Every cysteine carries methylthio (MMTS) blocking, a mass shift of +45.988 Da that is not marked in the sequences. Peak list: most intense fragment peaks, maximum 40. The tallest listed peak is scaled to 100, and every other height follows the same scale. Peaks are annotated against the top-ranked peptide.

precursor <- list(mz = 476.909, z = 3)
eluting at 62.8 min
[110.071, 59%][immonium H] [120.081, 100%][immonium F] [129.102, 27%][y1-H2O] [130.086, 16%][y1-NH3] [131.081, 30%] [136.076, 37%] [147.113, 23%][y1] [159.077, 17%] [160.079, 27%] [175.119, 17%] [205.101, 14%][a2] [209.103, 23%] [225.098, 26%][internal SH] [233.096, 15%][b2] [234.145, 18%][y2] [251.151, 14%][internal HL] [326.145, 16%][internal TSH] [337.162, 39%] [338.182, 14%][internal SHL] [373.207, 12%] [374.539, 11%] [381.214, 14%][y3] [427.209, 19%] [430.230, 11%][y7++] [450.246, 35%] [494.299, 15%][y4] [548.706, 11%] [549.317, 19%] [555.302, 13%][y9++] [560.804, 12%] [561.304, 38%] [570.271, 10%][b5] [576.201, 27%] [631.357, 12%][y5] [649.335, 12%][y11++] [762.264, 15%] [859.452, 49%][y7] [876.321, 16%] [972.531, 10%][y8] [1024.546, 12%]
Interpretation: MTSHLPMHLFSK (high)
Calculated monoisotopic mass: 1427.7054 Da
Backbone bonds with an ion: 10 of 11
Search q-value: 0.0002
Precursor neutral mass: 1427.705 Da

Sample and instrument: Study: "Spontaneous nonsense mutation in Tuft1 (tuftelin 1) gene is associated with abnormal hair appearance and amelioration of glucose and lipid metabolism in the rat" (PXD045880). The material is from Rattus norvegicus. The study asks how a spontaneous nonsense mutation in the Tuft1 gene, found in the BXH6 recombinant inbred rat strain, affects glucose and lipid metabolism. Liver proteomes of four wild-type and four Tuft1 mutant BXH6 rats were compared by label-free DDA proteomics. Liver powder solubilised in 1% SDS, reduced with TCEP, alkylated with MMTS, SP4 cleanup, Lys-C/trypsin digestion, C18 desalting; 50 cm C18 nanoLC, 120 min gradient, Orbitrap Exploris 480 DDA with FAIMS (-40/-60 V). Sample details: strain: BXH6 recombinant inbred; material: liver; genotype: wild type. Proteins were digested with trypsin. Measured on Orbitrap Exploris 480 (HCD).